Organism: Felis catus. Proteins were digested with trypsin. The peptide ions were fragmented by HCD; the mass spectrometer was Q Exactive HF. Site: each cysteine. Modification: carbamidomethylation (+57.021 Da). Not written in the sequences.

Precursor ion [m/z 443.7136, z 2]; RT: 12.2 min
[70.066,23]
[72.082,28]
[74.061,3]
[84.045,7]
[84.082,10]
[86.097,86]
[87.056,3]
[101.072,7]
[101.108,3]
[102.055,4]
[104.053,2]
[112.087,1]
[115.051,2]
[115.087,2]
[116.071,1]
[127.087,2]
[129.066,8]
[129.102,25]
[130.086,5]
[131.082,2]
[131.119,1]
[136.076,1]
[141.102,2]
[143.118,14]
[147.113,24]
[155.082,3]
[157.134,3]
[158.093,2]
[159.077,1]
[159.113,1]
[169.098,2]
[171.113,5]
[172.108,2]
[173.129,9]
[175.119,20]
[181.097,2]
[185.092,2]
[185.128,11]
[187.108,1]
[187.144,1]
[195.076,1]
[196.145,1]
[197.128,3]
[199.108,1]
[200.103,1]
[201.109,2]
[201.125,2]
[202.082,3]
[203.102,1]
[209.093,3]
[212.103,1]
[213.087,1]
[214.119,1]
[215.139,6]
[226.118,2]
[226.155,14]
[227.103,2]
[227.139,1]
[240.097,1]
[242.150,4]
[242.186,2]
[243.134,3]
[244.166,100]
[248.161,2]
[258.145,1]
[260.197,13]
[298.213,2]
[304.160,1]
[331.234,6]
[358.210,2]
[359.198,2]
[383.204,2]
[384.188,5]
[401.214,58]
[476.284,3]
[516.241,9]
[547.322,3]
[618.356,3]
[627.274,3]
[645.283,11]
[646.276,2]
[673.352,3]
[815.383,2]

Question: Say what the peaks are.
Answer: 70.066: immonium P; 84.045: immonium E-H2O; 86.097: immonium L/I; 101.072: a2; 102.055: immonium E; 112.087: immonium R-NH3; 129.066: b2; 158.093: y1-NH3; 175.119: y1; 242.150: b3; 304.160: y2; 383.204: y3-H2O; 384.188: y3-NH3; 401.214: y3; 516.241: y4; 627.274: y5-H2O; 645.283: y5; 815.383: y7

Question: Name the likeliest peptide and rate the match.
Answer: AGLEDPER
Posterior probability: 0.99

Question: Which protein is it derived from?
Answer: Myosin heavy chain 10 (MYH10, A0ABI7Z1Y0), residues 5 to 12.